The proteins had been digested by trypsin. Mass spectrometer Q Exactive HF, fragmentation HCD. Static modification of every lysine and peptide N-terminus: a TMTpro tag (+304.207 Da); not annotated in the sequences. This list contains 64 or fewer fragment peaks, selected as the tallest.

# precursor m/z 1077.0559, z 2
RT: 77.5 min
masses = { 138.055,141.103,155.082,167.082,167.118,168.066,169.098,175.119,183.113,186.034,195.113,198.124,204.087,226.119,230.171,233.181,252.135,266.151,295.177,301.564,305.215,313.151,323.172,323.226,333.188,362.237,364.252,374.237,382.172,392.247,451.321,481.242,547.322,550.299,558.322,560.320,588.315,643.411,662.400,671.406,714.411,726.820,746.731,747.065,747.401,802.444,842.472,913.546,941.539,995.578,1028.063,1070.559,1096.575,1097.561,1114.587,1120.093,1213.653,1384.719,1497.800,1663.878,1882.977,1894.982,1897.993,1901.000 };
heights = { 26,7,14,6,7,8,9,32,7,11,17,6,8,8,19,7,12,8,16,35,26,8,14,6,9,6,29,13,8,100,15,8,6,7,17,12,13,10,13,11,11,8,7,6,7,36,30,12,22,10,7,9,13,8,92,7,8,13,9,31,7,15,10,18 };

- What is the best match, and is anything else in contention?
  #1 SPS(ph)LGNVPNTPASTISAR	90%
#2 S(ph)PSLGNVPNTPASTISAR	10%
The site of the modification is ambiguous.

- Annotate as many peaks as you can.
  141.103 -> int PA-28; 169.098 -> int PA; 175.119 -> y1; 305.215 -> tag ion; 313.151 -> int PNT; 333.188 -> y3; 364.252 -> a1; 392.247 -> b1; 481.242 -> int PNTPA; 547.322 -> y5; 558.322 -> b3-98; 671.406 -> b4-98; 802.444 -> y8; 842.472 -> b6-98; 941.539 -> b7-98; 1028.063 -> prec-98(2+); 1096.575 -> y11-18; 1097.561 -> y11-17; 1114.587 -> y11; 1213.653 -> y12; 1384.719 -> y14; 1497.800 -> y15; 1663.878 -> y17-98